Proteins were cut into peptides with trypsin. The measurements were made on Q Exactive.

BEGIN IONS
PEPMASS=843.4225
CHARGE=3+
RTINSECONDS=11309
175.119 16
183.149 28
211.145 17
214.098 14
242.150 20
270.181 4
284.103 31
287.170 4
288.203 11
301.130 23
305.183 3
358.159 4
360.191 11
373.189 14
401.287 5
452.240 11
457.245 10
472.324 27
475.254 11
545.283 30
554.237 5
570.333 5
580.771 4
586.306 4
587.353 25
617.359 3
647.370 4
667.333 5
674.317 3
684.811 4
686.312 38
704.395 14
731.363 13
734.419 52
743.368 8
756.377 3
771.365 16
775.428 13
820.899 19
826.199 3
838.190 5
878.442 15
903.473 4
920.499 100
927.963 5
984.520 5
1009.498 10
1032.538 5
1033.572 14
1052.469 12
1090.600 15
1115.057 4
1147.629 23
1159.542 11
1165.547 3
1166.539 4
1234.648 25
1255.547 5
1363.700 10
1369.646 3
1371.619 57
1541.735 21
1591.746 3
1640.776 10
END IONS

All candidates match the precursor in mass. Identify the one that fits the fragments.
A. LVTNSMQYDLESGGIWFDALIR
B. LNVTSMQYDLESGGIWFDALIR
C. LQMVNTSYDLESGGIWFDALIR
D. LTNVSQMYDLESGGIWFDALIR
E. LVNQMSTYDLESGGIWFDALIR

LQMVNTSYDLESGGIWFDALIR, choice C. Match counts for b and y ions: 14 for A, 14 for B, 17 for C, 14 for D and 15 for E.

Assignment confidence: 99%
Identified fragments:
175.119  y1
242.150  b2
288.203  y2
358.159  int DLE
373.189  b3
401.287  y3
452.240  y7-NH3(2+)
472.324  y4
570.333  y5-NH3
586.306  b5
587.353  y5
734.419  y6
756.377  b7-H2O
903.473  y7-NH3
920.499  y7
1033.572  y8
1052.469  b9
1090.600  y9
1147.629  y10
1165.547  b10
1234.648  y11
1363.700  y12
1591.746  b15-NH3